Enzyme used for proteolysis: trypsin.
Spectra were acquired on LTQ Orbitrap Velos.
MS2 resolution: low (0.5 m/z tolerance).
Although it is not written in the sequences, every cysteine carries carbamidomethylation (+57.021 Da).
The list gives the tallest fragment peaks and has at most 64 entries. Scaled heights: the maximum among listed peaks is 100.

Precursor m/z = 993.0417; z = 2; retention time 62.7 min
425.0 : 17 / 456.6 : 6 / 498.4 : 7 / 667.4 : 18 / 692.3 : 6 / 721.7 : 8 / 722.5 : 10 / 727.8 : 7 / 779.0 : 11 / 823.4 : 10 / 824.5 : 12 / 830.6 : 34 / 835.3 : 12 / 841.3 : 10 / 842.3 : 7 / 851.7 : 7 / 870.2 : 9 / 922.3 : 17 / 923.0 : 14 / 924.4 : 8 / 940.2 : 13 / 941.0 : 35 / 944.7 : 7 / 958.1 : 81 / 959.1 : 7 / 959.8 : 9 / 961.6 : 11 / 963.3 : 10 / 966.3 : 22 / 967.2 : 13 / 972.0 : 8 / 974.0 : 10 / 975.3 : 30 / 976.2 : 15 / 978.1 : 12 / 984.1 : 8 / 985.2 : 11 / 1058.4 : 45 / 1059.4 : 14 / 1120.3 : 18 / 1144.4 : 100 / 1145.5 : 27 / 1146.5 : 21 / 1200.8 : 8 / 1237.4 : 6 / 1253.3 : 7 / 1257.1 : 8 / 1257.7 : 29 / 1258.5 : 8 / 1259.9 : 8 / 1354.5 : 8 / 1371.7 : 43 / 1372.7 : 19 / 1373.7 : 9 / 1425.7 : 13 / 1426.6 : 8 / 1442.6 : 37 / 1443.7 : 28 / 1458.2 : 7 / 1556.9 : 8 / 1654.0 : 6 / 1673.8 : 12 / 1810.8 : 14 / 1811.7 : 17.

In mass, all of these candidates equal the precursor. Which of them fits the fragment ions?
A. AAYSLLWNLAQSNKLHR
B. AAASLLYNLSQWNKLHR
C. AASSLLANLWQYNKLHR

C - AASSLLANLWQYNKLHR. Count of matched b and y ions: 5 for A, 5 for B and 14 for C.

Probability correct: 99%
What each peak is:
425.0 → y3
667.4 → y5
721.7 → y11^2
823.4 → b9-H2O
830.6 → y6
835.3 → y13^2
841.3 → b9
842.3 → b9 13C
922.3 → y15^2
940.2 → y7-H2O
984.1 → precursor-H2O^2
1144.4 → y8
1145.5 → y8 13C
1257.7 → y9
1258.5 → y9 13C
1354.5 → y10-NH3
1371.7 → y10
1372.7 → y10 13C
1442.6 → y11
1443.7 → y11 13C
1673.8 → b15
1810.8 → b16
1811.7 → b16 13C